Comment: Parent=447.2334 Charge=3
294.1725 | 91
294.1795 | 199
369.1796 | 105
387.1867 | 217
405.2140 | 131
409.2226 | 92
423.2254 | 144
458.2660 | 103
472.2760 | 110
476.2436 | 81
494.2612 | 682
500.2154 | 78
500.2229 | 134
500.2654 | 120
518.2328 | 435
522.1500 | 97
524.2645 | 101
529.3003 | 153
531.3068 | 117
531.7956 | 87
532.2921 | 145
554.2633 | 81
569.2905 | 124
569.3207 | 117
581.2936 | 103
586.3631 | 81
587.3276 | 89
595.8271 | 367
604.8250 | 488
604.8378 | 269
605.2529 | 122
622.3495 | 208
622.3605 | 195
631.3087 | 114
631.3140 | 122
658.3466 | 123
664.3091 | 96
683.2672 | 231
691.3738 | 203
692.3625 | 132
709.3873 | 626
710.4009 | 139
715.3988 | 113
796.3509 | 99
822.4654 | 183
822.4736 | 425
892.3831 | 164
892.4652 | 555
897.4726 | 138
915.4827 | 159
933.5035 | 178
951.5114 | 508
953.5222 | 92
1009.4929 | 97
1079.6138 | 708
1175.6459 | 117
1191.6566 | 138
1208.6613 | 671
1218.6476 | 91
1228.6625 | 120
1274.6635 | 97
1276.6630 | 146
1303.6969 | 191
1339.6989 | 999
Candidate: MEKEISKAEFK - fairly confident, 90%
PTMs: none
Precursor mass error: -5.2 ppm
Backbone bonds with an ion: 9 of 10
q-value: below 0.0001
Order not shown by the fragments: F10-K11
Marked peaks:
294.1725 | 91 none
294.1795 | 199 y2
369.1796 | 105 EKE-H2O internal
387.1867 | 217 EKE internal
405.2140 | 131 y3-H2O
409.2226 | 92 none
423.2254 | 144 y3
458.2660 | 103 none
472.2760 | 110 none
476.2436 | 81 y4-H2O
494.2612 | 682 y4
500.2154 | 78 b4-H2O
500.2229 | 134 none
500.2654 | 120 none
518.2328 | 435 b4
522.1500 | 97 none
524.2645 | 101 none
529.3003 | 153 none
531.3068 | 117 y9-H2O²⁺
531.7956 | 87 y9-NH3²⁺
532.2921 | 145 none
554.2633 | 81 none
569.2905 | 124 none
569.3207 | 117 none
581.2936 | 103 none
586.3631 | 81 none
587.3276 | 89 none
595.8271 | 367 y10-H2O²⁺
604.8250 | 488 y10²⁺
604.8378 | 269 none
605.2529 | 122 none
622.3495 | 208 none
622.3605 | 195 y5
631.3087 | 114 none
631.3140 | 122 b5
658.3466 | 123 none
664.3091 | 96 none
683.2672 | 231 none
691.3738 | 203 y6-H2O
692.3625 | 132 y6-NH3
709.3873 | 626 y6
710.4009 | 139 none
715.3988 | 113 none
796.3509 | 99 none
822.4654 | 183 none
822.4736 | 425 y7
892.3831 | 164 none
892.4652 | 555 none
897.4726 | 138 none
915.4827 | 159 none
933.5035 | 178 y8-H2O
951.5114 | 508 y8
953.5222 | 92 none
1009.4929 | 97 none
1079.6138 | 708 y9
1175.6459 | 117 none
1191.6566 | 138 none
1208.6613 | 671 y10
1218.6476 | 91 none
1228.6625 | 120 none
1274.6635 | 97 none
1276.6630 | 146 none
1303.6969 | 191 none
1339.6989 | 999 precursor

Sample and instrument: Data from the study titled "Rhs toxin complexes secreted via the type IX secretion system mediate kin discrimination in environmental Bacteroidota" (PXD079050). Sample source (organism): Chryseobacterium nematophagum. Sample details: material: culture supernatant (secreted proteins); time: overnight culture; extract: TCA precipitation. Digestion protease: trypsin. The mass spectrometer used for acquisition was timsTOF HT.